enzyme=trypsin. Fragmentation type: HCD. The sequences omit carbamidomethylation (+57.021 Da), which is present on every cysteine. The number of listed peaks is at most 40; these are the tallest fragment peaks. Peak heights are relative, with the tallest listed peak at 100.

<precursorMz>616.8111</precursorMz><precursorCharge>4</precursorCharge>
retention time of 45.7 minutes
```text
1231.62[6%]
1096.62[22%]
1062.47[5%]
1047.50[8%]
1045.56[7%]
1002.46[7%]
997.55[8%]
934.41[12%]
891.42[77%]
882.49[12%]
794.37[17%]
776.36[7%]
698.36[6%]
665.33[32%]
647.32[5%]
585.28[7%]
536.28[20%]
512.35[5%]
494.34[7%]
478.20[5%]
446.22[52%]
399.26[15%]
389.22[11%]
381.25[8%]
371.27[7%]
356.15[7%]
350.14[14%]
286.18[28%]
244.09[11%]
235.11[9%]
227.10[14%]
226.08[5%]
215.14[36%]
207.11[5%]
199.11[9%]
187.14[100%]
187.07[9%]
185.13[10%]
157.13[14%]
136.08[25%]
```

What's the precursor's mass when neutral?
(m/z − 1.00728) × 4 = 2463.215 Da.

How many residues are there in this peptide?
22 residues.

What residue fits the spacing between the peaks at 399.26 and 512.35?
The difference is 113.09, which corresponds to leucine or isoleucine (L/I), residue mass 113.08.

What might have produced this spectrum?
TIAILGAGHYVYADQPEEFNQK
Certainty: confident, 99%
Not ruled out: n/a

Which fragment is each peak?
136.08 immonium Y | 157.13 internal IA-CO | 185.13 internal IA | 187.07 internal AD | 187.14 a_2+ | 199.11 internal PE-CO | 207.11 internal YA-CO | 215.14 b_2+ | 227.10 internal PE | 235.11 internal YA | 244.09 internal DQ | 286.18 b_3+ | 350.14 internal YAD | 356.15 internal PEE | 371.27 a_4+ | 381.25 b_4-H2O+ | 389.22 y_3+ | 399.26 b_4+ | 446.22 y_7++ | 478.20 internal YADQ | 494.34 b_5-H2O+ | 512.35 b_5+ | 536.28 y_4+ | 647.32 y_5-H2O+ | 665.33 y_5+ | 776.36 y_6-H2O+ | 794.37 y_6+ | 891.42 y_7+ | 997.55 b_10+ | 1002.46 y_8-NH3+ | 1096.62 b_11+